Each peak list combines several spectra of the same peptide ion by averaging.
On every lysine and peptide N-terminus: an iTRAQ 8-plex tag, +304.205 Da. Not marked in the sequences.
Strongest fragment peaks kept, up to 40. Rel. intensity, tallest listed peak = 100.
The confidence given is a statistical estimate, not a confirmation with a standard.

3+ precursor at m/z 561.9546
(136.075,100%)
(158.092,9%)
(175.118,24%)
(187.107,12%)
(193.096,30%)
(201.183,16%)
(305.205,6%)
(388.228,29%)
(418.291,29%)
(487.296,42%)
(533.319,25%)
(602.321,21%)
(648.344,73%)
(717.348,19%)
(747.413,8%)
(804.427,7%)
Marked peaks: {"136.075": "immonium Y", "158.092": "y1-NH3", "175.118": "y1", "305.205": "intact tag", "388.228": "y4", "418.291": "b1", "487.296": "y5", "533.319": "b2", "602.321": "y6", "648.344": "b3", "717.348": "y7", "747.413": "b4", "804.427": "b5"}
Proposed sequence: LDDVGYDDVGGVR
Probability correct: 0.99
Not ruled out: -
Monoisotopic mass: 1682.8418 Da
Bond coverage: 10 of 12
Source protein: Cell division control protein 48 homolog A (CDC48A, P54609)
Position in protein: 201-213
Protein's organism: Arabidopsis thaliana
Stretches of unproven order: G10-V12

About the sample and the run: Organism of origin: Arabidopsis thaliana. The technique used to fragment the peptides was HCD.